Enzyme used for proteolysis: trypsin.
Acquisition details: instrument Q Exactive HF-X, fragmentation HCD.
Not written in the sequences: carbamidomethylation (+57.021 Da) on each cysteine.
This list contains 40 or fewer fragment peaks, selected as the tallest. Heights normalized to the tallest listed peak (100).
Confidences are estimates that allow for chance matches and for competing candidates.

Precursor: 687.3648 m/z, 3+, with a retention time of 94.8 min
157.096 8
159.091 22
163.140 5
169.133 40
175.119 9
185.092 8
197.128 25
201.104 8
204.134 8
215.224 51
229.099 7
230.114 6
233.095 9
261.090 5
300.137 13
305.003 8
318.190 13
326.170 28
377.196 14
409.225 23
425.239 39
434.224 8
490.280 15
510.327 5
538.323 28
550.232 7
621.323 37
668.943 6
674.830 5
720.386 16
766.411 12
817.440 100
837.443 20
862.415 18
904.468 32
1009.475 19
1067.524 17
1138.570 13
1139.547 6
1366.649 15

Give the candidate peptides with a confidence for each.
* GVPVEVIPMAYSPVMLAMR (99%)

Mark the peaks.
157.096 is b2 | 169.133 is int. VP-CO | 175.119 is y1 | 185.092 is int. SP | 197.128 is int. VP | 201.104 is int. PM-CO | 229.099 is int. PM | 300.137 is int. PMA | 326.170 is int. PVE | 377.196 is y3 | 409.225 is y7 2+ | 425.239 is int. VPVE | 490.280 is y4 | 538.323 is int. PVEVI | 550.232 is int. PMAYS | 621.323 is y5 | 674.830 is y12-H2O 2+ | 720.386 is y6 | 817.440 is y7 | 904.468 is y8 | 1067.524 is y9 | 1138.570 is y10 | 1366.649 is y12

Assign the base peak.
What appears at m/z 817.440 is y7, namely the last 7 residues (PVMLAMR), charge 1+.

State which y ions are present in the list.
y1, y3, y4, y5, y6, y7, y8, y9, y10 and y12.

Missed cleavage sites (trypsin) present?
None present.